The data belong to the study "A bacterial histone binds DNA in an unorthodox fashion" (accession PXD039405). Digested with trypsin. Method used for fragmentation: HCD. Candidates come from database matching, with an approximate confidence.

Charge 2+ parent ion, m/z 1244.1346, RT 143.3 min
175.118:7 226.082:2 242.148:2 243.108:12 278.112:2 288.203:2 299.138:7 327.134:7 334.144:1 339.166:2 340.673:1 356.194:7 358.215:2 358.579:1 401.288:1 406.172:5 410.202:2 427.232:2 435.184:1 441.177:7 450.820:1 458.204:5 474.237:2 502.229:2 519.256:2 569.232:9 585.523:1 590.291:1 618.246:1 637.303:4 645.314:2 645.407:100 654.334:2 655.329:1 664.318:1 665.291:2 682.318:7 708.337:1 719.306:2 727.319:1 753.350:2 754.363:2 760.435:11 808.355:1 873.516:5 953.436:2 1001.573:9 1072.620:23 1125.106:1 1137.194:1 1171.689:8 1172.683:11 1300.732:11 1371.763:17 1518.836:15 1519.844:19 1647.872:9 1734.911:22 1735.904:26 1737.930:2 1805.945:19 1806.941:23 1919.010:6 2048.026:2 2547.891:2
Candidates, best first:
#1 YYNQLASEFAEVAQIDPFLLR (high)
Error: +2.6 ppm
Intensity explained: 90%
Bonds covered: 18 of 20
Protein match: Glutamate--cysteine ligase (B9G79_00885, A0A1Z3N419)
Species: Bdellovibrio bacteriovorus
Observed mass: 2486.255 Da
Residues whose order the peaks leave open: P17-F18
Marked peaks: 175.118 [y_1+] | 242.148 [int QL] | 243.108 [int NQ] | 278.112 [int YN] | 288.203 [y_2+] | 299.138 [a_2+] | 327.134 [b_2+] | 356.194 [int NQL] | 358.215 [int PFL] | 401.288 [y_3+] | 406.172 [int YNQ] | 427.232 [int NQLA] | 435.184 [int ASEF] | 441.177 [b_3+] | 519.256 [int YNQL] | 569.232 [b_4+] | 645.407 [y_5+] | 664.318 [b_5-H2O+] | 665.291 [b_5-NH3+] | 682.318 [b_5+] | 753.350 [b_6+] | 760.435 [y_6+] | 873.516 [y_7+] | 1001.573 [y_8+] | 1072.620 [y_9+] | 1171.689 [y_10+] | 1172.683 [y_10+ 13C] | 1300.732 [y_11+] | 1371.763 [y_12+] | 1518.836 [y_13+] | 1519.844 [y_13+ 13C] | 1647.872 [y_14+] | 1734.911 [y_15+] | 1735.904 [y_15+ 13C] | 1805.945 [y_16+] | 1806.941 [y_16+ 13C] | 1919.010 [y_17+]